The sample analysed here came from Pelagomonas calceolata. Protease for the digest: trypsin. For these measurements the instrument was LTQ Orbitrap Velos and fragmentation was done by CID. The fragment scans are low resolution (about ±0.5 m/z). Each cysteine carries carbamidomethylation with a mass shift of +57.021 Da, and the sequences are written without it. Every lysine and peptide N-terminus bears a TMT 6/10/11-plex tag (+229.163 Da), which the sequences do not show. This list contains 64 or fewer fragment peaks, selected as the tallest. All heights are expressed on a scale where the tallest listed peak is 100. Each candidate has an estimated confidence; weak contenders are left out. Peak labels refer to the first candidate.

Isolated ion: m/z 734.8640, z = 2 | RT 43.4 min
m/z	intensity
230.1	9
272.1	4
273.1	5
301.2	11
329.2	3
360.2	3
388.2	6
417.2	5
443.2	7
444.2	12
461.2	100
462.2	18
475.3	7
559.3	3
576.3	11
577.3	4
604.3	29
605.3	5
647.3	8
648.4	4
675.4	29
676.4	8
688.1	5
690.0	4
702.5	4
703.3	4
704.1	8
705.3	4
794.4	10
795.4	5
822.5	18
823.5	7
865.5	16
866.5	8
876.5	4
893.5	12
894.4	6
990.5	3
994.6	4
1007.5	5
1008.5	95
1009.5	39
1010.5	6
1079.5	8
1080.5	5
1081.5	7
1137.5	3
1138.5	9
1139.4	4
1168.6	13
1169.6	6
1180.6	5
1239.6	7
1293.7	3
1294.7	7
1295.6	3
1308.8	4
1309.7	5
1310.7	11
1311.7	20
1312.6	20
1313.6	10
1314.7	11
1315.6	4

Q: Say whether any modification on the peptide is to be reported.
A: No.

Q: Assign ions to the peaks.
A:
461.2 → y4+
576.3 → y5+ +D
794.4 → y7+ +FA
865.5 → y8+ +A
994.6 → y9+ +E
1081.5 → y10+ +S
1168.6 → y11+ +S
301.2 → b1+ +A
388.2 → b2+ +S
475.3 → b3+ +S
604.3 → b4+ +E
675.4 → b5+ +A
822.5 → b6+ +F
893.5 → b7+ +A
1008.5 → b8+ +D
1079.5 → b9+ +A
1180.6 → b10+ +T
1294.7 → b11+ +N
443.2 → y4-H2O+
444.2 → y4-NH3+
559.3 → y5-NH3+
990.5 → b8-H2O+
462.2 → y4+ iso1
577.3 → y5+ iso1
605.3 → b4+ iso1
676.4 → b5+ iso1
795.4 → y7+ iso1
823.5 → b6+ iso1
866.5 → y8+ iso1
894.4 → b7+ iso1
1009.5 → b8+ iso1
1080.5 → b9+ iso1
1169.6 → y11+ iso1
1295.6 → b11+ iso1

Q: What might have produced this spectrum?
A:
1. ASSEAFADATNR (confident, 99%)